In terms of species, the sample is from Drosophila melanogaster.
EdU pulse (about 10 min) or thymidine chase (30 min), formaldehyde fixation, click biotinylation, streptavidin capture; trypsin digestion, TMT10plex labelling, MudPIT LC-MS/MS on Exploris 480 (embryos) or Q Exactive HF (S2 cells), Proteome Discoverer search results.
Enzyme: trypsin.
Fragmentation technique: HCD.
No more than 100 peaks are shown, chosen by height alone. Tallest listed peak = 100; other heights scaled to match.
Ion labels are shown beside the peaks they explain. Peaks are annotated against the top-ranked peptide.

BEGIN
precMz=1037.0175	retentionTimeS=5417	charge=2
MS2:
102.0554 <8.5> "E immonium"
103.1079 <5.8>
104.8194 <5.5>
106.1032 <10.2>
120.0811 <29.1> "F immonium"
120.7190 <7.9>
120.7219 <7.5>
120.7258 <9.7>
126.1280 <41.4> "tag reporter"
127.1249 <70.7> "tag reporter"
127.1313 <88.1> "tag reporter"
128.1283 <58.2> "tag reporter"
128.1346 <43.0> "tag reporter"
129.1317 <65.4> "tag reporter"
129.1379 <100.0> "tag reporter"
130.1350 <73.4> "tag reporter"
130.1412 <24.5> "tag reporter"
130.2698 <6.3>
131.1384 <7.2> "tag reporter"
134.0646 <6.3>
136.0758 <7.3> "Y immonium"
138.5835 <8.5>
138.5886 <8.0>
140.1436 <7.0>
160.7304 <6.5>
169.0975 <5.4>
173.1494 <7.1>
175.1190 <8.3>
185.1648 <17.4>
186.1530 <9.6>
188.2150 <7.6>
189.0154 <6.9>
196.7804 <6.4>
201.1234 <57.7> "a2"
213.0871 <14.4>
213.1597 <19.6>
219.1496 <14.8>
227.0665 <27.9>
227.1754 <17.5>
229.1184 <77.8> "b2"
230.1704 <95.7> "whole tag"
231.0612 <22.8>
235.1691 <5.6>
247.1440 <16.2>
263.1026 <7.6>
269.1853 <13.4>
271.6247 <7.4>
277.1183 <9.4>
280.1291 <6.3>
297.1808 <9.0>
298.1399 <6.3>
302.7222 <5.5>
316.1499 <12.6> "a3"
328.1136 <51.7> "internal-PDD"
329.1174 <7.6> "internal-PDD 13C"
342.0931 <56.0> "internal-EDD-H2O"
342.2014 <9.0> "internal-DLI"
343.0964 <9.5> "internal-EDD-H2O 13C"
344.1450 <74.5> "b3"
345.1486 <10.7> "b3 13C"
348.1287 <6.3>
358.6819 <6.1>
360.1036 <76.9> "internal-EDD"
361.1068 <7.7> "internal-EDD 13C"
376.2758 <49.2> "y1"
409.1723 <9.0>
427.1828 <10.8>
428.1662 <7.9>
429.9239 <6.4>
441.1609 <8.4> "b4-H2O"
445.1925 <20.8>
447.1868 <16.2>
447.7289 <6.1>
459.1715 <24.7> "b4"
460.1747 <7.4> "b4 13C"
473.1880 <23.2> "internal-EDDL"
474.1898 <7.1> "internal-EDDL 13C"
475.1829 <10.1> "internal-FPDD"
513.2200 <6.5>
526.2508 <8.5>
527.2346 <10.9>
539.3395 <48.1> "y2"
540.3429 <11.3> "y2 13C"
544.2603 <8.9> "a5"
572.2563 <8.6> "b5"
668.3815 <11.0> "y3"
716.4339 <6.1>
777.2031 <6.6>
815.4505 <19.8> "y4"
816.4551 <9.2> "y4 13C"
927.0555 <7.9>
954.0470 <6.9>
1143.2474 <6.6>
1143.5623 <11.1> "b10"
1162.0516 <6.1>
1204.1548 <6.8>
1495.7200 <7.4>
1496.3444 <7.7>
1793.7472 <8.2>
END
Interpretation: VEDDLIVFPDDFEYK[TMT6plex] (confidence 99%)
Modifications: a TMT 6/10/11-plex tag on K15
Calculated monoisotopic mass: 2072.0193 Da
Cleavages seen: 9 of 14
Observed mass: 2072.020 Da